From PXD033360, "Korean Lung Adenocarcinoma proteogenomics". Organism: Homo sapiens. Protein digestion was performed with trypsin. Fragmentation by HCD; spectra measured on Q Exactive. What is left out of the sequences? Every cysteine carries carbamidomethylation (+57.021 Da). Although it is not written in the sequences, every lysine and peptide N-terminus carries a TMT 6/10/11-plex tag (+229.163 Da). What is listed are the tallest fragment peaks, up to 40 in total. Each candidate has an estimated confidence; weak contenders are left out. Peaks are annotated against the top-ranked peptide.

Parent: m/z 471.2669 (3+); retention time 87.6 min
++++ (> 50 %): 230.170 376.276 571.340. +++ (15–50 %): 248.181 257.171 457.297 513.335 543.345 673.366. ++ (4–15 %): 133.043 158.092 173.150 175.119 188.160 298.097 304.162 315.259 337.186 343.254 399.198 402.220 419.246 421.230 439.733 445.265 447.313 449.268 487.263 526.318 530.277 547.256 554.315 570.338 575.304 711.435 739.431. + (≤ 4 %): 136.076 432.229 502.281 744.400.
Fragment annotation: 376.28 y1, 513.34 y2, 257.17 y2(2+), 673.37 y3, 337.19 y3(2+), 744.40 y4, 421.23 y5(2+), 343.25 b1, 457.30 b2, 571.34 b3, 739.43 b5, 554.32 b3-NH3, 315.26 a1, 543.35 a3, 711.44 a5, 298.10 int. CH, 133.04 immonium C(cam), 230.17 intact tag
Likeliest peptide: INNPACHK
Est. probability: 99%
Molecular formula: C55[13C]8H104N16[15N]2O16S
Error: -1.3 ppm
Intensity explained: 70%
Backbone bonds with an ion: 7 of 7
Protein: Putative ATP-dependent RNA helicase DHX57 (DHX57, Q6P158)
Residues: 448-455
Protein's organism: Homo sapiens
Stretches of unproven order: none